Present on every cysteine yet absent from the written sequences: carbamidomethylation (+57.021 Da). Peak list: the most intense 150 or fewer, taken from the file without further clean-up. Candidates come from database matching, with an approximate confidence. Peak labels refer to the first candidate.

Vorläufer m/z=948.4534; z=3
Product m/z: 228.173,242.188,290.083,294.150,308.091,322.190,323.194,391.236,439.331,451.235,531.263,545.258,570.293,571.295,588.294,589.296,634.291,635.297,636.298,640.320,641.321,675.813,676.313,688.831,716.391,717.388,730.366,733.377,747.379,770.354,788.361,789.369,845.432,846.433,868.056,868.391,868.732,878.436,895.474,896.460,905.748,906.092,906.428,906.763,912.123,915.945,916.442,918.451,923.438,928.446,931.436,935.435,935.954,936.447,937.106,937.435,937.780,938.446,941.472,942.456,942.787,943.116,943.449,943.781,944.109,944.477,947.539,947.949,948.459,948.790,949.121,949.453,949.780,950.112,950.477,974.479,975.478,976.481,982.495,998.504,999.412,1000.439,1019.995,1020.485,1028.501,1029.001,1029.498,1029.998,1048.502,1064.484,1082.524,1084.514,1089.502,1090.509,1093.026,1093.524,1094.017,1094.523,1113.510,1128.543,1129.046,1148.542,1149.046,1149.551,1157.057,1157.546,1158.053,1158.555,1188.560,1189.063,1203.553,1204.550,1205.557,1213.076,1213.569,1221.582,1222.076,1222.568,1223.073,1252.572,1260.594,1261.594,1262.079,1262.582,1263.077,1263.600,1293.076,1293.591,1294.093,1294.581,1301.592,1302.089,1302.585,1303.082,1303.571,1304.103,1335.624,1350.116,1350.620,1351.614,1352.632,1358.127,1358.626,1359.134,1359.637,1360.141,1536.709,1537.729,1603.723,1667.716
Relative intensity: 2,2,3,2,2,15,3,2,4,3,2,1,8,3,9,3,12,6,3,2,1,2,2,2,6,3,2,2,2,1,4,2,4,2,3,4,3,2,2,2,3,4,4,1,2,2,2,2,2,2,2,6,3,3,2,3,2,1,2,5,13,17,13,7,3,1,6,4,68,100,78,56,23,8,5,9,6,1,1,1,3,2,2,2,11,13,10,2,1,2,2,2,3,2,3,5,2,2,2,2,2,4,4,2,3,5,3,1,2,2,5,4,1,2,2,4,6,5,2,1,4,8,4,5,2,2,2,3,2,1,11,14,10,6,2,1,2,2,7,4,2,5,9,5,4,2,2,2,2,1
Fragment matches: nothing assigned
Rank 1: not identified

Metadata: Species in the dataset: Ixodes scapularis and Oryctolagus cuniculus. Sample conditions: extract: urea protein extract, trypsin digest. The digestion used trypsin. What were the spectra measured on? Q Exactive HF.